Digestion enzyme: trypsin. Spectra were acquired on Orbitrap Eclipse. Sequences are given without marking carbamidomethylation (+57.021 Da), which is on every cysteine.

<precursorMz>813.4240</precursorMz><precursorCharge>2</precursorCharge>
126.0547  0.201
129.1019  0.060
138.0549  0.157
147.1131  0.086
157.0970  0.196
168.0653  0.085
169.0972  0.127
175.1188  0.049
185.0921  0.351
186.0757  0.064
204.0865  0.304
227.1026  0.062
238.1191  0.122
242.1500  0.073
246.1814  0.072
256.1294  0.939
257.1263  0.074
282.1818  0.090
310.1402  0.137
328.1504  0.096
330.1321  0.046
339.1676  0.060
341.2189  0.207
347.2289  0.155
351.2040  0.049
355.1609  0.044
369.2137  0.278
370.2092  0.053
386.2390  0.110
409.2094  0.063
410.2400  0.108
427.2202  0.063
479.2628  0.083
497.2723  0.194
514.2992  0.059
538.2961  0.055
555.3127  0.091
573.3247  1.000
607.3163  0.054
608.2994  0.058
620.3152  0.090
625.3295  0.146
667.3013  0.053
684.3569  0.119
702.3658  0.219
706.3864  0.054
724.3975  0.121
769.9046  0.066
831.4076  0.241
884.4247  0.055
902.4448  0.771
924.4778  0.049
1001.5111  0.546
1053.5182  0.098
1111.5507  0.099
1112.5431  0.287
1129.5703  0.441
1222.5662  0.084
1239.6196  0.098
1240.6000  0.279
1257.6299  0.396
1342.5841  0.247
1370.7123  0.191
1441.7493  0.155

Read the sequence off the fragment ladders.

From precursor m/z 813.4240 and charge 2+, the neutral mass comes to 1624.833 Da.

Beginning at water plus a proton (19.018), read the y ions from the C-terminus:
y1 147.1131: +128.0953 = K
y2 246.1814: +99.0683 = V
y3 347.2289: +101.0475 = T
y5 573.3247: +226.0958 = a gap that could be E + P
y6 702.3658: +129.0411 = E
y7 831.4076: +129.0418 = E
y8 902.4448: +71.0372 = A
y9 1001.5111: +99.0663 = V
y10 1129.5703: +128.0592 = Q
y11 1257.6299: +128.0596 = Q
y12 1370.7123: +113.0824 = L/I
y13 1441.7493: +71.0370 = A
MH+ - last y ion: 184.09 = a gap that could be P + S

b series, read from the N-terminus, beginning at a proton (1.007):
b2 185.0921: +184.0848 = a gap that could be P + S
b3 256.1294: +71.0373 = A
b4 369.2137: +113.0843 = L/I
b5 497.2723: +128.0586 = Q
b6 625.3295: +128.0572 = Q
b7 724.3975: +99.0680 = V
b9 924.4778: +200.0803 = a gap that could be A + E
b10 1053.5182: +129.0404 = E

Combined: <gap 184.0848>ALQQVAEE<gap 226.0958>TVK. These steps give only the mass of each gap. Any L could be I.

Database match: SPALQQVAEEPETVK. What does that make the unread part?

184.0848 = SP (calculated 184.085)
226.0958 = PE (calculated 226.095)
The whole peptide comes to 1624.831 Da, against 1624.833 measured.

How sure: very strong
Explained peaks:
m/z 129.10: y1-H2O
m/z 147.11: y1
m/z 157.10: a2
m/z 169.10: internal-PA
m/z 185.09: b2
m/z 227.10: internal-EP
m/z 238.12: b3-H2O
m/z 242.15: internal-LQ
m/z 246.18: y2
m/z 256.13: b3
m/z 257.13: internal-QQ
m/z 282.18: internal-PAL
m/z 310.14: internal-PET-H2O
m/z 328.15: internal-PET
m/z 341.22: a4
m/z 347.23: y3
m/z 351.20: b4-H2O
m/z 369.21: b4
m/z 370.21: internal-LQQ
m/z 410.24: internal-PALQ
m/z 427.22: internal-PETV
m/z 479.26: b5-H2O
m/z 497.27: b5
m/z 538.30: internal-PALQQ
m/z 555.31: y5-H2O
m/z 573.32: y5
m/z 607.32: b6-H2O
m/z 608.30: b6-NH3
m/z 620.32: y11-H2O^2
m/z 625.33: b6
m/z 684.36: y6-H2O
m/z 702.37: y6
m/z 706.39: b7-H2O
m/z 724.40: b7
m/z 769.90: y14^2
m/z 831.41: y7
m/z 902.44: y8
m/z 924.48: b9
m/z 1001.51: y9
m/z 1053.52: b10
m/z 1112.54: y10-NH3
m/z 1129.57: y10
m/z 1239.62: y11-H2O
m/z 1240.60: y11-NH3
m/z 1257.63: y11
m/z 1370.71: y12
m/z 1441.75: y13